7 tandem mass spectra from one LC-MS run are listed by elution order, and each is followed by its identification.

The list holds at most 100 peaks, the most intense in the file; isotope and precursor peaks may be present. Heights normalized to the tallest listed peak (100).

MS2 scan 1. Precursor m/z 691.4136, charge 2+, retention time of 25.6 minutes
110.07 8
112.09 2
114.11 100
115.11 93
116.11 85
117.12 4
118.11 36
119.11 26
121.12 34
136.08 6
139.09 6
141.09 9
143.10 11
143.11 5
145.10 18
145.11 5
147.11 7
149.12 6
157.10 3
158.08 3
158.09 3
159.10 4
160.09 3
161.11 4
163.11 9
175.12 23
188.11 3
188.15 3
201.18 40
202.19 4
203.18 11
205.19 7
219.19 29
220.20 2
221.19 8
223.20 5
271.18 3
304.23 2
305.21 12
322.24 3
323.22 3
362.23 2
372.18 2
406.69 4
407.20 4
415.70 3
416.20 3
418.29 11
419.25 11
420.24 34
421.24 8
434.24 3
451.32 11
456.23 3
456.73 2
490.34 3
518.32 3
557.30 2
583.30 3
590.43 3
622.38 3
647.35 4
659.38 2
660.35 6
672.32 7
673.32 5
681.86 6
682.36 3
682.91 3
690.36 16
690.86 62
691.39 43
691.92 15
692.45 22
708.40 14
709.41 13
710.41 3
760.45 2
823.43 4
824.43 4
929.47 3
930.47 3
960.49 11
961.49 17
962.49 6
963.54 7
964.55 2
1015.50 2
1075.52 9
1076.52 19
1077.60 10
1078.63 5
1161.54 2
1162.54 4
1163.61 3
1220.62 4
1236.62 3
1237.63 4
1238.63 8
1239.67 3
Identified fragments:
y1 +K(itraq8): 451.32
y3 +GN: 622.38
b1 +(itraq8)-N: 419.25
b2 +V: 518.32
b3 +E: 647.35
b4 +I: 760.45
prec-NH3++: 682.91
tag reporter: 114.11
tag reporter: 115.11
tag reporter: 116.11
tag reporter: 117.12
tag reporter: 118.11
tag reporter: 119.11
tag reporter: 121.12
Top hit: (itraq8)-NVEIGNK(itraq8) (confidence 90%)
From protein: Dolichyl-diphosphooligosaccharide--protein glycosyltransferase subunit STT3A (C7M84_023176, A0A3R7QMB5)

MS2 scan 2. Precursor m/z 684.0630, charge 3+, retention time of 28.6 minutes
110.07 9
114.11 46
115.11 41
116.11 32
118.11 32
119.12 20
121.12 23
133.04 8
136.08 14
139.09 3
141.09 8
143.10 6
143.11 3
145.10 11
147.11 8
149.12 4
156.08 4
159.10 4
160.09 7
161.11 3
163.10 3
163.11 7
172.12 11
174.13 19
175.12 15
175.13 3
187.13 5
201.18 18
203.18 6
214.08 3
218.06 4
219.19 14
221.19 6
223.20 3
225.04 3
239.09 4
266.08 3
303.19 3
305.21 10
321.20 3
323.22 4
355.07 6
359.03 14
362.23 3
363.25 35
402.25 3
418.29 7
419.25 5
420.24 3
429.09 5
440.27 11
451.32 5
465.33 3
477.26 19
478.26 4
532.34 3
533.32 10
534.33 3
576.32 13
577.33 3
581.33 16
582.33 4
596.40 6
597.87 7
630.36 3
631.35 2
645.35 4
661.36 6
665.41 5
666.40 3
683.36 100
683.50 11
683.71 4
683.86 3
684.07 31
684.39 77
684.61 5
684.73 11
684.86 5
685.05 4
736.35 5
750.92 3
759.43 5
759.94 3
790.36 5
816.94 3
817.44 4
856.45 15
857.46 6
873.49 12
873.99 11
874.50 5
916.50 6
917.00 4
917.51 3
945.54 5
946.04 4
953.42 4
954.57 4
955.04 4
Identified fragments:
y1 +R: 175.12
y3 +QV: 402.25
y5 +VE: 630.36
y7 +PE: 856.45
y10++ +QTK(itraq8): 759.43
y11++ +D: 816.94
b1 +(itraq8)-I: 418.29
b2 +D: 533.32
b5++ +QTK(itraq8): 597.87
y10-NH3++: 750.92
prec+++: 684.07
tag reporter: 114.11
tag reporter: 115.11
tag reporter: 116.11
tag reporter: 118.11
tag reporter: 119.12
tag reporter: 121.12
b2 isotope: 534.33
y11++ isotope: 817.44
y7 isotope: 857.46
Top hit: (itraq8)-IDQTK(itraq8)PEVEQVR (confidence 90%)
From protein: Dystonin (C7M84_001424, A0A423TTR8)

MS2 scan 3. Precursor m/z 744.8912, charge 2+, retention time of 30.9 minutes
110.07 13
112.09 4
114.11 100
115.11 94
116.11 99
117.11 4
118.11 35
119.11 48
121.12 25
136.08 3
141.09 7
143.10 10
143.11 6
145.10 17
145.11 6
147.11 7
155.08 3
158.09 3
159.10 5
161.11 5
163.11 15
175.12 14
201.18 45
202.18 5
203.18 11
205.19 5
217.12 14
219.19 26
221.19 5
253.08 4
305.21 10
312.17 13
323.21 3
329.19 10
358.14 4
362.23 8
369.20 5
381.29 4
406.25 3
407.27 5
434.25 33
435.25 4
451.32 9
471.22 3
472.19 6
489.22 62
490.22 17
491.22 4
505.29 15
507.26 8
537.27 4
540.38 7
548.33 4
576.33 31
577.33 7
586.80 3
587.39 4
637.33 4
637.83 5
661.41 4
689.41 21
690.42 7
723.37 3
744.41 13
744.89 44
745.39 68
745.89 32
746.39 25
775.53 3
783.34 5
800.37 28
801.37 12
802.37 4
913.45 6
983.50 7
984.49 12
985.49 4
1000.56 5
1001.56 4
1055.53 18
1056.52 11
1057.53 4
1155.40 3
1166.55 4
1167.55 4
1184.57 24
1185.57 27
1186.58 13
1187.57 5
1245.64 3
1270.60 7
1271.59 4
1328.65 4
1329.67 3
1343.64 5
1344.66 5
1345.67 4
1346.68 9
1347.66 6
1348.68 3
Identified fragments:
y1 +R: 175.12
y3 +PG: 329.19
y4 +C(cam): 489.22
y7 +PVD: 800.37
y8 +L: 913.45
y9 +A: 984.49
y10 +A: 1055.53
b1 +(itraq8)-E: 434.25
b2 +A: 505.29
b3 +A: 576.33
b4 +L: 689.41
b7 +PVD: 1000.56
y1-NH3: 158.09
y3-NH3: 312.17
y4-NH3: 472.19
y7-NH3: 783.34
a1: 406.25
a3: 548.33
prec++: 744.89
R-NH3 immonium: 112.09
tag reporter: 114.11
tag reporter: 115.11
tag reporter: 116.11
tag reporter: 117.11
tag reporter: 118.11
tag reporter: 119.11
tag reporter: 121.12
b1 isotope: 435.25
y4 isotope: 490.22
b3 isotope: 577.33
b4 isotope: 690.42
prec++ isotope: 745.39
prec++ 2nd isotope: 745.89
prec++ 3rd isotope: 746.39
y7 isotope: 801.37
y7 2nd isotope: 802.37
y9 isotope: 985.49
b7 isotope: 1001.56
Top hit: (itraq8)-EAALPVDC(cam)PGR (confidence 99%)
From protein: Uncharacterized protein (C7M84_025519, A0A3R7QX24)

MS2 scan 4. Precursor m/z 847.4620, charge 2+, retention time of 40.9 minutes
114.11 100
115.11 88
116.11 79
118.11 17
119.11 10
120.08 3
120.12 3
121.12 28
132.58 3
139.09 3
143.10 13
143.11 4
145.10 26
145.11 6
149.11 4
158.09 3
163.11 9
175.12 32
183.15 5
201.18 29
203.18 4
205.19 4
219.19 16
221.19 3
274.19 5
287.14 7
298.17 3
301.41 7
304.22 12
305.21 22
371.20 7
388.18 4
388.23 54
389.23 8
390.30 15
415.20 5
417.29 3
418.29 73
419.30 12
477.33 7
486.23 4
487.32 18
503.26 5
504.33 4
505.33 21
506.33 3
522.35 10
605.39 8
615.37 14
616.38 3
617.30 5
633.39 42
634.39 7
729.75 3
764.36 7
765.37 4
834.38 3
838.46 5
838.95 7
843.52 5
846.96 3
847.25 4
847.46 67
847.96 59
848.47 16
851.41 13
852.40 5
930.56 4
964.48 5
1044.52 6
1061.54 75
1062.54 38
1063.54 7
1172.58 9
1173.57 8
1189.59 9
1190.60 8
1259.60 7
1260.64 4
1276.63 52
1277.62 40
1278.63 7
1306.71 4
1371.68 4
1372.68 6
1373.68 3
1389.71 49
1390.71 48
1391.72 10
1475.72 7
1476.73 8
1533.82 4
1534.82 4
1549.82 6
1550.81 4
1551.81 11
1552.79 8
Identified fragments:
y1 +R: 175.12
y2 +V: 274.19
y3 +N: 388.23
y4 +D: 503.26
y5 +N: 617.30
y6 +F: 764.36
y7 +S: 851.41
y8 +L: 964.48
y9 +P: 1061.54
y10 +Q: 1189.59
y11 +S: 1276.63
b1 +(itraq8)-L: 418.29
b2 +S: 505.33
b3 +Q: 633.39
b5 +PL: 843.52
b6 +S: 930.56
b9 +FND: 1306.71
y1-NH3: 158.09
y3-NH3: 371.20
y4-NH3: 486.23
y7-NH3: 834.38
y9-NH3: 1044.52
y10-NH3: 1172.58
y11-NH3: 1259.60
b2-H2O: 487.32
b3-H2O: 615.37
a1: 390.30
a2: 477.33
a3: 605.39
prec-H2O++: 838.46
prec-NH3++: 838.95
prec++: 847.46
int. PLS: 298.17
tag reporter: 114.11
tag reporter: 115.11
tag reporter: 116.11
tag reporter: 118.11
tag reporter: 119.11
tag reporter: 120.12
tag reporter: 121.12
y3 isotope: 389.23
b1 isotope: 419.30
b2 isotope: 506.33
b3-H2O isotope: 616.38
b3 isotope: 634.39
y6 isotope: 765.37
prec++ isotope: 847.96
prec++ 2nd isotope: 848.47
y9 isotope: 1062.54
y9 2nd isotope: 1063.54
y10-NH3 isotope: 1173.57
y10 isotope: 1190.60
y11 isotope: 1277.62
y11 2nd isotope: 1278.63
Top hit: (itraq8)-LSQPLSFNDNVR (confidence 99%)

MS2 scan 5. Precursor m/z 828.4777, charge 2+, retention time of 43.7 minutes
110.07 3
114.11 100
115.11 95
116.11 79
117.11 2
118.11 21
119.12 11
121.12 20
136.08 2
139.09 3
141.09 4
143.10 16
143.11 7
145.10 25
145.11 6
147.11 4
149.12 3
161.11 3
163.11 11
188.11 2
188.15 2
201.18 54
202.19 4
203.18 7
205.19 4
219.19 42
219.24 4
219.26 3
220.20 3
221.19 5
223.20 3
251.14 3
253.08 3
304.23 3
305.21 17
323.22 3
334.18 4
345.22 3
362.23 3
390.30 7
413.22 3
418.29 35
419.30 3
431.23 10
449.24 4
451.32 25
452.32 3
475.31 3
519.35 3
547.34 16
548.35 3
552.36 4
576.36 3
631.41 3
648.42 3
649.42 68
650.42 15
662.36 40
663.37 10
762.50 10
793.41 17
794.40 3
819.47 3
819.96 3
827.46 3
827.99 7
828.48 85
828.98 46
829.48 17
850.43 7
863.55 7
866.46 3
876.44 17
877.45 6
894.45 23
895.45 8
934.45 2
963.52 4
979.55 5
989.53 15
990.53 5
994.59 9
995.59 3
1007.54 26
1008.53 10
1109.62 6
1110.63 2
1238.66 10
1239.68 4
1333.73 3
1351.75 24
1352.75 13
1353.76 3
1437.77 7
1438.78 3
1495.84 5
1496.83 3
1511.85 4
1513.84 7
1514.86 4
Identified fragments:
y1 +K(itraq8): 451.32
y2 +T: 552.36
y3 +P: 649.42
y4 +L: 762.50
y5 +T: 863.55
y6 +M: 994.59
y7 +D: 1109.62
y8 +E: 1238.66
b1 +(itraq8)-L: 418.29
b2 +E: 547.34
b3 +D: 662.36
b4 +M: 793.41
b5 +T: 894.45
b6 +L: 1007.54
y3-H2O: 631.41
b5-H2O: 876.44
b6-H2O: 989.53
a1: 390.30
a2: 519.35
a5: 866.46
a6: 979.55
prec-H2O++: 819.47
prec++: 828.48
intact tag: 305.21
tag reporter: 114.11
tag reporter: 115.11
tag reporter: 116.11
tag reporter: 117.11
tag reporter: 118.11
tag reporter: 119.12
tag reporter: 121.12
b1 isotope: 419.30
y1 isotope: 452.32
y3 isotope: 650.42
b3 isotope: 663.37
prec++ isotope: 828.98
prec++ 2nd isotope: 829.48
b5-H2O isotope: 877.45
b5 isotope: 895.45
b6-H2O isotope: 990.53
y6 isotope: 995.59
b6 isotope: 1008.53
y7 isotope: 1110.63
Top hit: (itraq8)-LEDMTLPTK(itraq8) (confidence 99%)
From protein: Peptidase M28 domain-containing protein (C7M84_012066, A0A423SZU1)

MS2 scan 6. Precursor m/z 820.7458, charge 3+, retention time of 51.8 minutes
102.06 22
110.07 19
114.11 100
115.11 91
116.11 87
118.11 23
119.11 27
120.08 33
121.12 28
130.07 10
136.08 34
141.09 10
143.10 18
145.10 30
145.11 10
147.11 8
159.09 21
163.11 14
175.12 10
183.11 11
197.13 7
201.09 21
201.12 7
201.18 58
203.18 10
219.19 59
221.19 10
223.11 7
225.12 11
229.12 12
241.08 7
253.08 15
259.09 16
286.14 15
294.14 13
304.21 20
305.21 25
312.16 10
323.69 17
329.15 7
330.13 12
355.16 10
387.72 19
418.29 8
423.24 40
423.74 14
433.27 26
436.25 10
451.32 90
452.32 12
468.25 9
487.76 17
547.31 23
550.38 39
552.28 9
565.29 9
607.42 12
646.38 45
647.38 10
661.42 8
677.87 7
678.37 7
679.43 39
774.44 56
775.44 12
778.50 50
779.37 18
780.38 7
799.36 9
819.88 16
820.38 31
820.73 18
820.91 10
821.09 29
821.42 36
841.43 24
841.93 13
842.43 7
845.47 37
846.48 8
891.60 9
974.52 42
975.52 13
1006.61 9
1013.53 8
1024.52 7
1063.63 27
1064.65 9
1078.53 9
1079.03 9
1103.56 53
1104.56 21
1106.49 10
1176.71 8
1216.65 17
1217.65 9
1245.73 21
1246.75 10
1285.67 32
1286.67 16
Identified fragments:
y1 +R: 175.12
y2 +K(itraq8): 607.42
y2++: 304.21
y8++: 677.87
y11++ +PDD: 841.43
b1 +(itraq8)-M: 436.25
b2 +E: 565.29
b7: 1106.49
E immonium: 102.06
W immonium: 159.09
intact tag: 305.21
tag reporter: 114.11
tag reporter: 115.11
tag reporter: 116.11
tag reporter: 118.11
tag reporter: 119.11
tag reporter: 121.12
y8++ isotope: 678.37
y11++ isotope: 841.93
y11++ 2nd isotope: 842.43
Top hit: (itraq8)-MEVDPDDWAEVFDK(itraq8)R (confidence 90%)
From protein: Putative serine/threonine-protein phosphatase 6 regulatory subunit 3 isoform X1 (C7M84_021486, A0A3R7PVR4)

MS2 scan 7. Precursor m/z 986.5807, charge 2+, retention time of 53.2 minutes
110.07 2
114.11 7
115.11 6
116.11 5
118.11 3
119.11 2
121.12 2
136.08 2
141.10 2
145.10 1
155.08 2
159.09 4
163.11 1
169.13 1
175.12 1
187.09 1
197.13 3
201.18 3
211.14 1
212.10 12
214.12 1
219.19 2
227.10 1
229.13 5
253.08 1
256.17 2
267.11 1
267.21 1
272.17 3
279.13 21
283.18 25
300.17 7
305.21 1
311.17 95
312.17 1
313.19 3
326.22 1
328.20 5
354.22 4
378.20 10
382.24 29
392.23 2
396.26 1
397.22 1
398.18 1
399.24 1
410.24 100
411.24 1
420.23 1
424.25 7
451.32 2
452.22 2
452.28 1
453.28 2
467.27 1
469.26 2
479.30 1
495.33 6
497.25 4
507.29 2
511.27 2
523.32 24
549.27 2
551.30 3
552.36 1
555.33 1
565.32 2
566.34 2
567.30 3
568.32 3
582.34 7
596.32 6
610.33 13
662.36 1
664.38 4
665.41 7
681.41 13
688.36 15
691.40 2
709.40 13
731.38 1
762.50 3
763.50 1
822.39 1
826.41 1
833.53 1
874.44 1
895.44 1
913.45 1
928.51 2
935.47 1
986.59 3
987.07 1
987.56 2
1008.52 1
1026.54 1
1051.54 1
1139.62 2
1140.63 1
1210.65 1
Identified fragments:
y1 +K(itraq8): 451.32
y2 +T: 552.36
y4 +PL: 762.50
y5 +A: 833.53
b1 +(itraq8)-F: 452.28
b2 +D: 567.30
b6: 913.45
b7 +L: 1026.54
b8 +L: 1139.62
b9 +A: 1210.65
b6-H2O: 895.44
b7-H2O: 1008.52
intact tag: 305.21
tag reporter: 114.11
tag reporter: 115.11
tag reporter: 116.11
tag reporter: 118.11
tag reporter: 119.11
tag reporter: 121.12
y4 isotope: 763.50
b8 isotope: 1140.63
Top hit: (itraq8)-FDSTASLLAPLTK(itraq8) (confidence 90%)
From protein: Calcium-activated chloride channel regulator-1-like protein (A0A7U3TPT3)

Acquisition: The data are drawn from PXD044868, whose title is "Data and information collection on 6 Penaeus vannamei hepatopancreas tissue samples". Sample organism: Penaeus vannamei. Experimental condition: material: hepatopancreas; treatment: white spot syndrome virus infection; time: 12 h post infection. Digestion of the proteins employed trypsin. Spectra from Q Exactive HF.